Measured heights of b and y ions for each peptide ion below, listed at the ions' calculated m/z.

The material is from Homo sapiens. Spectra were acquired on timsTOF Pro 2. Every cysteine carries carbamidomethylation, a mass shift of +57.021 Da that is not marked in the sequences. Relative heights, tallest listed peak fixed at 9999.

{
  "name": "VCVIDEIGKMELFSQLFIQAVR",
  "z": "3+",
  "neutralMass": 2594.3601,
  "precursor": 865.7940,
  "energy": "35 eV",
  "peaks": [[260.106,6171,"b2"],[345.224,4609,"y3"],[359.175,3130,"b3"],[472.259,5302,"b4"],[473.283,3740,"y4"],[531.309,2174,"y9^2"],[573.288,4087,"b10^2"],[586.367,2610,"y5"],[587.286,2610,"b5"],[637.810,3217,"b11^2"],[694.352,2347,"b12^2"],[716.328,1999,"b6"],[733.436,8608,"y6"],[767.886,2087,"b13^2"],[811.402,5478,"b14^2"],[829.412,3479,"b7"],[846.520,1739,"y7"],[974.578,3044,"y8"],[1061.610,1739,"y9"],[1062.562,1999,"y18^2"],[1119.104,2956,"y19^2"],[1126.079,870,"b19^2"],[1161.597,9999,"b20^2"],[1168.638,2261,"y20^2"],[1208.679,1826,"y10"],[1248.653,3479,"y21^2"],[1274.612,2087,"b11"],[1321.763,1739,"y11"]]
}

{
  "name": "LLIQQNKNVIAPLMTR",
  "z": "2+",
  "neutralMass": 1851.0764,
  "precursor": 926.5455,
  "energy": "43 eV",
  "peaks": [[227.175,7626,"b2"],[276.167,2876,"y2"],[340.259,9999,"b3"],[407.207,5375,"y3"],[468.318,2749,"b4"],[596.377,1250,"b5"],[617.344,3874,"y5"],[688.381,6376,"y6"],[710.420,2749,"b6"],[801.465,2624,"y7"],[900.534,2876,"y8"],[1014.576,4875,"y9"],[1051.626,5000,"b9"],[1142.671,5000,"y10"],[1164.710,1250,"b10"],[1235.747,3000,"b11"],[1256.714,1250,"y11"],[1384.773,1250,"y12"]]
}

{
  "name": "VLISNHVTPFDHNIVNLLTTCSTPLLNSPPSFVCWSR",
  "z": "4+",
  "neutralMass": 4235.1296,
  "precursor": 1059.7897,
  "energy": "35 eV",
  "peaks": [[262.151,7543,"y2"],[448.230,2456,"y3"],[568.271,9999,"y9^2"],[608.261,2106,"y4"],[611.787,2544,"y10^2"],[668.809,1053,"y11^2"],[707.329,2983,"y5"],[830.419,877,"y14^2"],[1014.057,1842,"b18^2"],[1115.105,2106,"b20^2"],[1135.535,2106,"y9"],[1195.120,877,"b21^2"],[1222.567,1930,"y10"],[1223.642,1842,"b11"],[1238.636,1228,"b22^2"],[1289.160,1053,"b23^2"],[1336.610,3420,"y11"],[1394.229,1842,"b25^2"],[1449.694,965,"y12"],[1450.771,4123,"b26^2"],[1507.792,2544,"b27^2"],[1551.308,3596,"b28^2"],[1659.831,1228,"y14"]]
}

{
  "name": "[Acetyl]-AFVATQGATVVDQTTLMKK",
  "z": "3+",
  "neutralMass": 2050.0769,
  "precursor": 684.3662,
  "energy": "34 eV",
  "peaks": [[261.123,7909,"b2"],[275.208,1099,"y2"],[360.192,4504,"b3"],[361.217,1318,"y6^2"],[406.248,4834,"y3"],[431.229,2417,"b4"],[519.332,4834,"y4"],[532.294,9999,"y9^2"],[620.380,2307,"y5"],[632.352,6152,"y11^2"],[696.382,6152,"y13^2"],[721.428,3296,"y6"],[760.411,4284,"y14^2"],[810.935,6484,"y15^2"],[846.453,2966,"y16^2"],[849.486,5493,"y7"],[895.988,1318,"y17^2"],[964.513,5165,"y8"],[1063.582,2417,"y9"],[1162.650,3735,"y10"],[1263.698,5385,"y11"],[1391.756,2636,"y13"]]
}